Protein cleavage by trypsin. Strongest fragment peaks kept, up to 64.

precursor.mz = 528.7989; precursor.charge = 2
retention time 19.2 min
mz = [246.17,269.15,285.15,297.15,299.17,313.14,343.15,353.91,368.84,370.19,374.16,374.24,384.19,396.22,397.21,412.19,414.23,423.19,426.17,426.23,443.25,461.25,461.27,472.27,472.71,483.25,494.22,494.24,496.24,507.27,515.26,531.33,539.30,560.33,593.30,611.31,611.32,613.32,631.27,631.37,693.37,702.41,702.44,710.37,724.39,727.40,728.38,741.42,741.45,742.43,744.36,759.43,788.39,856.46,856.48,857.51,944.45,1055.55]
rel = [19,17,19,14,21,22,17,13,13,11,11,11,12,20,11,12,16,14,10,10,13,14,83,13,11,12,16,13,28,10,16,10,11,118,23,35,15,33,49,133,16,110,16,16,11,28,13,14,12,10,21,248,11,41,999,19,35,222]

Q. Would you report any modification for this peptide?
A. None to report.

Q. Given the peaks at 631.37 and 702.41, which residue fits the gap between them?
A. Gap: 71.04 | Match: alanine (A) | Residue mass: 71.04

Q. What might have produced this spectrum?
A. {"SLPGAAVSQVK": "very strong, 99%"}

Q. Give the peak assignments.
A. 374.24 -> y3; 461.27 -> y4; 560.33 -> y5; 631.37 -> y6; 702.41 -> y7; 759.43 -> y8; 856.48 -> y9; 426.23 -> b5; 443.25 -> y4-H2O; 741.42 -> y8-H2O; 297.15 -> internal PGAA; 299.17 -> internal GAAV; 396.22 -> internal PGAAV; 483.25 -> internal PGAAVS

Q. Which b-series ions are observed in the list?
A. b5.

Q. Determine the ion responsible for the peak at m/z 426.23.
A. At m/z 426.23: b5, corresponding to the first 5 residues (SLPGA), charge 1+.